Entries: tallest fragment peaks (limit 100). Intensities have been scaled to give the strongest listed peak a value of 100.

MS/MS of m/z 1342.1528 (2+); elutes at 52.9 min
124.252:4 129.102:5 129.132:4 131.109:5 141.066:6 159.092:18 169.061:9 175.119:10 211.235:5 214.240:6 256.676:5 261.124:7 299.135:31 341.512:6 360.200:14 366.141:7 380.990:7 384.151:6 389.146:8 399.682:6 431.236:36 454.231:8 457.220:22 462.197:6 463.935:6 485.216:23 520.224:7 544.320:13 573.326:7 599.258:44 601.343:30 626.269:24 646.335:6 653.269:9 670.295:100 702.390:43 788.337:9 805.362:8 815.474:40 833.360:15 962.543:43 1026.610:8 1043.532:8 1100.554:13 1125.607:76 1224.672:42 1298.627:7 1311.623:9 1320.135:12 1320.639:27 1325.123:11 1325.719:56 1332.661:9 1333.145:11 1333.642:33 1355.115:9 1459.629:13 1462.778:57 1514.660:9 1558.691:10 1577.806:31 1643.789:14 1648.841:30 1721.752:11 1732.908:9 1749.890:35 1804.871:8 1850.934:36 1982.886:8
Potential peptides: {"(+26)-TGGGWNAYTTADHTVYFLTGIAANR": 0.85, "anything else": 0.15}
Modified residues: an acetaldehyde adduct on the N-terminus; Theoretical neutral mass: 2682.2827 Da; Mass error: +3.1 ppm; Share of listed intensity explained: 74%; Backbone bonds with an ion: 20 of 24; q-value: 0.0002; Order taken from the database: T1-G4, A23-N24
Peaks accounted for: immonium W at 159.092 | y1+ at 175.119 | b4+ at 299.135 | y3+ at 360.200 | y4+ at 431.236 | a5+ at 457.220 | b5+ at 485.216 | y5+ at 544.320 | b6+ at 599.258 | y6+ at 601.343 | b7-NH3+ at 653.269 | b7+ at 670.295 | y7+ at 702.390 | a8+ at 805.362 | y8+ at 815.474 | b8+ at 833.360 | y9+ at 962.543 | y10+ at 1125.607 | y11+ at 1224.672 | y12+ at 1325.719 | prec-H2O++ at 1333.145 | prec-NH3++ at 1333.642 | b14+ at 1459.629 | y13+ at 1462.778 | b15+ at 1558.691 | y14+ at 1577.806 | y15+ at 1648.841 | b16+ at 1721.752 | y16+ at 1749.890 | y17+ at 1850.934

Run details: The biological material was derived from Prevotella intermedia ATCC 25611 = DSM 20706. Experimental condition: strain: ATCC 25611. The digest was prepared with trypsin. Data were collected on Orbitrap Fusion Lumos.